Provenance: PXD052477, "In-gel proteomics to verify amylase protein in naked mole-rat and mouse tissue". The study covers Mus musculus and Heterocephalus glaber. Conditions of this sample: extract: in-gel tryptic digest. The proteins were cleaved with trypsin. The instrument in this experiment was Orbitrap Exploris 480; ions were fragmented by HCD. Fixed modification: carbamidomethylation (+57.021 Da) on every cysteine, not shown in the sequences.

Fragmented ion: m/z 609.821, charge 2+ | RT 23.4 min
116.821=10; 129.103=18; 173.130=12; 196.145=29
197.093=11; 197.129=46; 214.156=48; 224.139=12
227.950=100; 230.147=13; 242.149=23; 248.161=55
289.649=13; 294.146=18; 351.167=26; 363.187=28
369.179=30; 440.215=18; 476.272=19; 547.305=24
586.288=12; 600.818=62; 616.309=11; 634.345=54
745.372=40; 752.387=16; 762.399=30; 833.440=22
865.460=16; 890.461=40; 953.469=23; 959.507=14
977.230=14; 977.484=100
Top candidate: QLSGAQSALDTK
Estimated confidence: 99%
Alternative assignments: none
Modified residues: none
Monoisotopic mass: 1217.6252 Da
Bond coverage: 9 of 11
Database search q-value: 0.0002
Residues whose order the peaks leave open: Q1-L2, T11-K12
Identified fragments: 129.103 is y1-H2O; 214.156 is a2; 224.139 is b2-H2O; 230.147 is y2-H2O; 242.149 is b2; 248.161 is y2; 363.187 is y3; 369.179 is b4-NH3; 440.215 is b5-NH3; 476.272 is y4; 547.305 is y5; 600.818 is parent-H2O^2+; 634.345 is y6; 745.372 is y7-NH3; 762.399 is y7; 833.440 is y8; 890.461 is y9; 953.469 is b10-H2O; 977.484 is y10